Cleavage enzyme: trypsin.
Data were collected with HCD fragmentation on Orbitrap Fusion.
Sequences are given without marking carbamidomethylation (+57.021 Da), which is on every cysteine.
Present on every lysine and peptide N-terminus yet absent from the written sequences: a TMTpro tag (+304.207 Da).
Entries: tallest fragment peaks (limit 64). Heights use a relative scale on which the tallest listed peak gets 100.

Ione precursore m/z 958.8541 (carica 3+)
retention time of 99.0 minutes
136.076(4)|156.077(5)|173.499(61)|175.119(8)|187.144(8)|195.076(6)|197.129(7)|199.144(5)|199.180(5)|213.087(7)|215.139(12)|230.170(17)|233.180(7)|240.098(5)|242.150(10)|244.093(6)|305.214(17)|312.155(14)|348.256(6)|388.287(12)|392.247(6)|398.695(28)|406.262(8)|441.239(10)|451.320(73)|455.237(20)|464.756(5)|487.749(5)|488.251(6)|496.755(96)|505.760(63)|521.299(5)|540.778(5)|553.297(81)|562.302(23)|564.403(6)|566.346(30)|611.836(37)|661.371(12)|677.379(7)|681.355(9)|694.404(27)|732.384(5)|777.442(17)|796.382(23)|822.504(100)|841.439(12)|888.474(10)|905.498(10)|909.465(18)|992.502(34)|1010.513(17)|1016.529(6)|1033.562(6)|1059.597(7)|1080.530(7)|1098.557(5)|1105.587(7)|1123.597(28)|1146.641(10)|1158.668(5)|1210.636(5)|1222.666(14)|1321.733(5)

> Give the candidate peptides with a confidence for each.
1) TM(ox)QDITLVVETLLQQM(ox)QDK (confidence 99%)

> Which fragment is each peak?
305.214: cleaved tag, 406.262: b1, 451.320: y1, 553.297: b2, 566.346: y2, 677.379: y3-NH3, 681.355: b3, 694.404: y3, 732.384: b4-CH4SO, 777.442: y4-CH4SO, 796.382: b4, 841.439: y4, 905.498: y5-CH4SO, 909.465: b5, 992.502: b6-H2O, 1010.513: b6, 1033.562: y6-CH4SO, 1059.597: b7-CH4SO, 1080.530: y6-NH3, 1105.587: b7-H2O, 1123.597: b7, 1146.641: y7-CH4SO, 1158.668: b8-CH4SO, 1210.636: y7, 1222.666: b8, 1321.733: b9

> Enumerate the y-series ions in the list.
y1, y2, y3, y4 and y7.

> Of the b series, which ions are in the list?
b1, b2, b3, b4, b5, b6, b7, b8 and b9.